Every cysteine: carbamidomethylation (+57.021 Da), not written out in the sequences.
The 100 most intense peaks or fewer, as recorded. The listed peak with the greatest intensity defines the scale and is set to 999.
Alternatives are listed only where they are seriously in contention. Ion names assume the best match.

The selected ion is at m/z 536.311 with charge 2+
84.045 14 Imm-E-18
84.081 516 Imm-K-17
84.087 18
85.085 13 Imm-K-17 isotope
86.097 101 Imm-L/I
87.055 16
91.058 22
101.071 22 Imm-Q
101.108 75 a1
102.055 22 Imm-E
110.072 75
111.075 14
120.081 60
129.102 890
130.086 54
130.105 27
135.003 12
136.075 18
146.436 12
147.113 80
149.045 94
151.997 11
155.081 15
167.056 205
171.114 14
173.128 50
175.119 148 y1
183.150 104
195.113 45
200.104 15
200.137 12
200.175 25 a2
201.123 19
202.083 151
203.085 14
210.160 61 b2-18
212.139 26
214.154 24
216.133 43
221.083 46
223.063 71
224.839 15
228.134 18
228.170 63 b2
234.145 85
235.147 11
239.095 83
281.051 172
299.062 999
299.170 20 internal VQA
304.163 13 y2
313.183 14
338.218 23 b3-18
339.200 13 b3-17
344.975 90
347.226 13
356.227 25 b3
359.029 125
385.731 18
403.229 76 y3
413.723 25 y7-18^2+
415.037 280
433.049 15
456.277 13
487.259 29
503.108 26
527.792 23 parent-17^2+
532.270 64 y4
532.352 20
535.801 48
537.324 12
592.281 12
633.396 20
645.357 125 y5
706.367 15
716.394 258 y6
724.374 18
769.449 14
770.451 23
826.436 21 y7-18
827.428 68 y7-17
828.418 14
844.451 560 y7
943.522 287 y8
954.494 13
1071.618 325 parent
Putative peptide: KVQALEVER
ID confidence: 99%
Modified residues: none
Chemical formula: C46H82N14O15
Calculated monoisotopic mass: 1070.6084 Da
Matched intensity: 40%
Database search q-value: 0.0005
Organism: Verticillium dahliae
Order not fixed by the main ion series: none

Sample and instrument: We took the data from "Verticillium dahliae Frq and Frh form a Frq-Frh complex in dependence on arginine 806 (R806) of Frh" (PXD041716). Species: Verticillium dahliae JR2. Sample details: strain: JR2; material: mycelium; medium: simulated xylem medium; time: 2 days; extract: GFP pull-down eluate. Digest: trypsin. Which instrument? Q Exactive HF. Processing: isotope clusters collapsed and converted to charge 1; other peaks left as measured.